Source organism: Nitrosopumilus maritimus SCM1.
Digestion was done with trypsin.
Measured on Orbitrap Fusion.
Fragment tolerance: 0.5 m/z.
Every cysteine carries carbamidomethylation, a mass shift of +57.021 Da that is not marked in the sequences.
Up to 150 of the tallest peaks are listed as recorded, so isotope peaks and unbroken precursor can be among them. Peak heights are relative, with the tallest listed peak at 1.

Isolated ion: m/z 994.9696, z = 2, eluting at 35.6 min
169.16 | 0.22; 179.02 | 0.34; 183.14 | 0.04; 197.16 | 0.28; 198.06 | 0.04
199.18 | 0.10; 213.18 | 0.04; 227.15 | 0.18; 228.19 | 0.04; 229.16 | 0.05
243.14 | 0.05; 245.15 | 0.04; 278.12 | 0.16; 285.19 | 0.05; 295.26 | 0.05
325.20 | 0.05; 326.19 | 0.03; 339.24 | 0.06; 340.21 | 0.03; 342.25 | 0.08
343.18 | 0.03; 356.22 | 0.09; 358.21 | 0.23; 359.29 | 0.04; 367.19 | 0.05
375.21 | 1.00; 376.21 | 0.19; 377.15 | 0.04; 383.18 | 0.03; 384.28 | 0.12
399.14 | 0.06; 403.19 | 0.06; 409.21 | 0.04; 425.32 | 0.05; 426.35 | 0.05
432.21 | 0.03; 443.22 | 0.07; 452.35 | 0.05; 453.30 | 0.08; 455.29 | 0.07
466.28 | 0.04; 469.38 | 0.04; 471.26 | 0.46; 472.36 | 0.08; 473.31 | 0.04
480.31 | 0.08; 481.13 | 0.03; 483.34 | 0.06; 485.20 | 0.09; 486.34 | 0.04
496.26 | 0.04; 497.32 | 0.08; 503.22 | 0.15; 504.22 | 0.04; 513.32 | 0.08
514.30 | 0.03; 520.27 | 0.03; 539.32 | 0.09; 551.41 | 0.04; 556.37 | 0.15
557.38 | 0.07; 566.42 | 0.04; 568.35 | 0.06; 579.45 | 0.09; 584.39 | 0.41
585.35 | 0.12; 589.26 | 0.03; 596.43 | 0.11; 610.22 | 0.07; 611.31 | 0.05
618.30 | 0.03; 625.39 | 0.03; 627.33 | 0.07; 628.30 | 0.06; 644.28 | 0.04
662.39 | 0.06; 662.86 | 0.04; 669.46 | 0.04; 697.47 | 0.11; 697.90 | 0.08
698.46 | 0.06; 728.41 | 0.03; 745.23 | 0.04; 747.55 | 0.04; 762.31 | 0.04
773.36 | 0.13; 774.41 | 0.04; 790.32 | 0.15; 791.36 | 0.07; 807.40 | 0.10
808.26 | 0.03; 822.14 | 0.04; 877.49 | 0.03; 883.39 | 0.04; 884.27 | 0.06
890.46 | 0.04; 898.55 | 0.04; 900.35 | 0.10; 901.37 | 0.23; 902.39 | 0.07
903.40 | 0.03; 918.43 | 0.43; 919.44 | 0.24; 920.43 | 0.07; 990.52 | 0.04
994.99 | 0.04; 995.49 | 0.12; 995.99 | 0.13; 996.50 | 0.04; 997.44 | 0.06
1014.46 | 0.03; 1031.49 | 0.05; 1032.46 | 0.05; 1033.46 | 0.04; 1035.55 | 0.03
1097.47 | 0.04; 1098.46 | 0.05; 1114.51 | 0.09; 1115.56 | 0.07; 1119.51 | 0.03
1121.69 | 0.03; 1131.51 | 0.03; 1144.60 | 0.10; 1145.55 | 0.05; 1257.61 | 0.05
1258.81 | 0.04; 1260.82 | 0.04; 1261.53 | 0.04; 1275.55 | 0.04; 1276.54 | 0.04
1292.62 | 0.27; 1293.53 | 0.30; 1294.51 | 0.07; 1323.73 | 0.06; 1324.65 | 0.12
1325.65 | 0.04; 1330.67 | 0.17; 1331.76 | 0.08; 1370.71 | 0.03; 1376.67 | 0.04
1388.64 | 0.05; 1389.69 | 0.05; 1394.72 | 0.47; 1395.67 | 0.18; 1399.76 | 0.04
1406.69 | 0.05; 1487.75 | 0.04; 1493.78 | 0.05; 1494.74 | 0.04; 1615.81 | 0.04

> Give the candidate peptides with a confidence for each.
IIEDILPGDENNYQPVC - very strong

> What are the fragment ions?
375.21 -> y3, 471.26 -> b4, 584.39 -> b5, 179.02 -> y1, 1292.62 -> y11, 376.21 -> y3 13C, 227.15 -> b2, 278.12 -> y2, 503.22 -> y4, 556.37 -> a5, 585.35 -> b5 13C, 697.47 -> b6, 199.18 -> a2, 485.20 -> y4-H2O, 356.22 -> b3, 453.30 -> b4-H2O, 472.36 -> b4 13C, 443.22 -> a4, 1323.73 -> b12, 1615.81 -> y14-H2O, 669.46 -> a6, 566.42 -> b5-H2O, 762.31 -> y6-H2O, 504.22 -> y4 13C, 1275.55 -> y11-NH3, 1276.54 -> y11-NH3 13C

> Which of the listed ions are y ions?
y1, y2, y3, y4 and y11.